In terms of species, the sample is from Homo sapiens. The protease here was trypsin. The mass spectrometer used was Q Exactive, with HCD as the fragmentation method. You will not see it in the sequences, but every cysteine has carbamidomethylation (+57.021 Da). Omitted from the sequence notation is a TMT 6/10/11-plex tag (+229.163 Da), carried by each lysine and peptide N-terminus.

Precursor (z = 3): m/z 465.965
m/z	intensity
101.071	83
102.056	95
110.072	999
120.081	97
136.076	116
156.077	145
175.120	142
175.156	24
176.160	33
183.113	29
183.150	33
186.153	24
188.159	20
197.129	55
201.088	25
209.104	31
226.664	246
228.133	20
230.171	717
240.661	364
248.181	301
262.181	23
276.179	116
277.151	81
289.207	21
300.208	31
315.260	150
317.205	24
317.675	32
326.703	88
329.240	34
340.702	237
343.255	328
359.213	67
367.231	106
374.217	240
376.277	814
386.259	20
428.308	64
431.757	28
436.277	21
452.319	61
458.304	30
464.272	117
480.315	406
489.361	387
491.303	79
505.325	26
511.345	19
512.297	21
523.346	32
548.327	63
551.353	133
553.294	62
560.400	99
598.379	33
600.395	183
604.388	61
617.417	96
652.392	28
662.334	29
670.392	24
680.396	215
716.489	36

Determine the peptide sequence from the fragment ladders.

A neutral mass of 1394.873 Da follows from the precursor at m/z 465.965 with charge 3+.

In the y series, reading runs from the C-terminus and begins at water plus a proton (19.018):
y1 376.277: +357.259 = K(+229.16)
y2 489.361: +113.084 = L/I
y3 617.417: +128.056 = Q
y4 716.489: +99.072 = V
Delta (MH+ - last y): 679.39 = a stretch that the mass alone does not identify

The b series goes from the N-terminus, and its starting value is a proton (1.007):
b1 343.255: +342.248 = L/I with the terminal +229.16
b2 480.315: +137.060 = H
b3 551.353: +71.038 = A
b4 680.396: +129.043 = E

Peptide: IHAEVQLK | calculated mass: 1394.865 Da. These steps cannot tell L from I.

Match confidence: 99%
Peak annotations: 101.071: immonium Q, 102.056: immonium E, 110.072: immonium H, 201.088: int(AE), 209.104: int(HA), 228.133: int(VQ), 230.171: intact tag, 240.661: b2(2+), 276.179: b3(2+), 315.260: a1, 340.702: b4(2+), 343.255: b1, 376.277: y1, 452.319: a2, 480.315: b2, 489.361: y2, 551.353: b3, 600.395: y3-17, 617.417: y3, 680.396: b4, 716.489: y4